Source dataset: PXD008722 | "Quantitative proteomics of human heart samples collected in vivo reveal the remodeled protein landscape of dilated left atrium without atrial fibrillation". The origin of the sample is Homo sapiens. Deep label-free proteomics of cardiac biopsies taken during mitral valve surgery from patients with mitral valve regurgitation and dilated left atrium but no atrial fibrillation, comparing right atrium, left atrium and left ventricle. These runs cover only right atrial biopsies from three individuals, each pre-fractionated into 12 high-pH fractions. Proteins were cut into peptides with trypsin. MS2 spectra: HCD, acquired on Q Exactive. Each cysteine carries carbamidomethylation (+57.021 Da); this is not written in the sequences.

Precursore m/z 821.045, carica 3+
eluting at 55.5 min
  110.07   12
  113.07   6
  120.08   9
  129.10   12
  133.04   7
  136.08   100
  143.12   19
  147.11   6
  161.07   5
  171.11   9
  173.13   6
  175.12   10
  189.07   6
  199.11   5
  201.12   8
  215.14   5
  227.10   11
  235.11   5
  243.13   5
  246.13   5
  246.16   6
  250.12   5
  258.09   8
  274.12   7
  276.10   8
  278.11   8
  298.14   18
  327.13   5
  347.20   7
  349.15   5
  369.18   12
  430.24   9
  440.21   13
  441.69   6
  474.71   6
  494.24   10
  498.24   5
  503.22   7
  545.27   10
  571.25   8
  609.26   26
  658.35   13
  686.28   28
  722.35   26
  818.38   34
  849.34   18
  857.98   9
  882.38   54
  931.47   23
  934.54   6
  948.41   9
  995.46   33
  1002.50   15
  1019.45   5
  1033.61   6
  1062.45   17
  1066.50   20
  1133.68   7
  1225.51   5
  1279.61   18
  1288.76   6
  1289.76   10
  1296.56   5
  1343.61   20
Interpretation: AVPEAAAMDYVGGYALCLDM[Oxidation]TAR
Assignment confidence: very high
PTMs: oxidation on M20
Monoisotopic mass: 2460.1124 Da
Protein match: Oxaloacetate tautomerase FAHD1, mitochondrial (FAHD1, Q6P587)
Protein positions: 81-103
Species: Homo sapiens
Fragment assignments: 175.12 is y1; 246.16 is y2; 347.20 is y3; 494.24 is y4; 609.26 is y5; 722.35 is y6; 882.38 is y7; 441.69 is y7^2; 995.46 is y8; 498.24 is y8^2; 1066.50 is y9; 1343.61 is y12; 171.11 is b2; 1019.45 is b10; 430.24 is y4-64; 545.27 is y5-64; 658.35 is y6-64; 818.38 is y7-64; 931.47 is y8-64; 1002.50 is y9-64; 1279.61 is y12-64; 143.12 is a2; 199.11 is PE-28 internal; 227.10 is PE internal; 235.11 is YA internal; 246.13 is LC-28 internal; 274.12 is LC internal; 278.11 is GGY internal; 298.14 is PEA internal; 349.15 is GGYA internal; 369.18 is PEAA internal; 440.21 is PEAAA internal; 571.25 is PEAAAM internal; 133.04 is C(cam) immonium; 136.08 is Y immonium